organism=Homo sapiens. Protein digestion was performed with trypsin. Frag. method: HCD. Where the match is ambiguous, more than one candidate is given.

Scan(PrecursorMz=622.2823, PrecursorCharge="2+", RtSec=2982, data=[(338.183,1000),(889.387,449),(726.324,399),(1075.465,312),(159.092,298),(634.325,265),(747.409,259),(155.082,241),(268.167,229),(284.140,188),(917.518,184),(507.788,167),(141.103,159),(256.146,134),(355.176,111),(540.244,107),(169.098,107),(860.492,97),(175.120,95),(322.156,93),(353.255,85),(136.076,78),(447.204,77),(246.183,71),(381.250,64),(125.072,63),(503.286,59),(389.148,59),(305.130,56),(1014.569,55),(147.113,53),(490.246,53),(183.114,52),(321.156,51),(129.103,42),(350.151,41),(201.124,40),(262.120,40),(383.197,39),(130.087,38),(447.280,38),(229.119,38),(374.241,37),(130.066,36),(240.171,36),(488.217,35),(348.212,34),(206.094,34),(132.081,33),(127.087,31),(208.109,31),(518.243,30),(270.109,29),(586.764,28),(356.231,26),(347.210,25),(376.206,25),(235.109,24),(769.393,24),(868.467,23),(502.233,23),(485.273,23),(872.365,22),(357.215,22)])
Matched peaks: y1 = 175.120, y2 = 338.183, y4 = 540.244, y5 = 726.324, y6 = 889.387, y7 = 1075.465, y8(2+) = 586.764, b2 = 169.098, b3 = 355.176, b4 = 518.243, y2-NH3 = 321.156, y6-NH3 = 872.365, a2 = 141.103, a4 = 490.246, int(PW-CO) = 256.146, int(PW) = 284.140, int(WY-CO) = 322.156, int(WY) = 350.151, int(WSD) = 389.148, int(PWY) = 447.204, immonium Y = 136.076, immonium W = 159.092
Proposed peptide: APWYWSDYR
Confidence in the match: confident
Molecular formula: C61H74N14O15; Calculated mass: 1242.5458 Da; Intensity explained: 58%; Bonds covered: 7 of 8; Protein match: Electroneutral sodium bicarbonate exchanger 1 (SLC4A8, Q2Y0W8)